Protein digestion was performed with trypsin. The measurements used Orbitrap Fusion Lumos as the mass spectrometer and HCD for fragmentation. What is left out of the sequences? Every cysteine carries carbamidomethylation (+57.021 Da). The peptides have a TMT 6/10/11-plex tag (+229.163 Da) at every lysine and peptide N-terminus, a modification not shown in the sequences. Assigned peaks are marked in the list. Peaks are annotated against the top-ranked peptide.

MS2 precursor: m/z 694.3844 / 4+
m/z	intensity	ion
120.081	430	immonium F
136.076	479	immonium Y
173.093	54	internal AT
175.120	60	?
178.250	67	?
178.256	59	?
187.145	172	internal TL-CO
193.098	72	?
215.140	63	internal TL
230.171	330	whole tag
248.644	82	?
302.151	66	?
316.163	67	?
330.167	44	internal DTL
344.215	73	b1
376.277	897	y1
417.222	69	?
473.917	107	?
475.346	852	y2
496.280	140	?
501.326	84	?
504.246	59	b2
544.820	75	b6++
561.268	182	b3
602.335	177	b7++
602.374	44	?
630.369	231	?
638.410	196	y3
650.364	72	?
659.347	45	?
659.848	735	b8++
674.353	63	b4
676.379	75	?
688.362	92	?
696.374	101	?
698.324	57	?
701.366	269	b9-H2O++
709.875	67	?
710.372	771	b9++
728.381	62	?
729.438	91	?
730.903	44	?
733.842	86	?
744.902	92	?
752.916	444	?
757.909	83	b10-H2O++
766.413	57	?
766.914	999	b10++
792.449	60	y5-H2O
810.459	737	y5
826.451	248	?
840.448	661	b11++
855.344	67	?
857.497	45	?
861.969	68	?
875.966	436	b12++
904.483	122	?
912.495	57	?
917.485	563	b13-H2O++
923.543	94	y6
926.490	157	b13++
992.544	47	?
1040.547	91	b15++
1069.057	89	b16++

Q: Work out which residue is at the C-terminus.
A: K (lysine).

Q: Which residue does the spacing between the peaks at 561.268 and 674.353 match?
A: A residue mass of 113.084, that of leucine or isoleucine (L/I), matches the observed gap of 113.085.

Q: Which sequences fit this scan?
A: NCGLGKDDTLFATIDGYVK
Chance of being right: 0.99

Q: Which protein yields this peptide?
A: Large ribosomal subunit protein bL27 (rpmA, B8FUS1), residues 58 to 76.

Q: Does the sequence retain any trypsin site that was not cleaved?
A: No cut occurred after K6, so the count is 1.

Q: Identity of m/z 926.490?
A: The ion b13++ gives the peak at m/z 926.490; it corresponds to the first 13 residues (NCGLGKDDTLFAT), charge 2+.

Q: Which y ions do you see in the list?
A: y1, y2, y3, y5 and y6.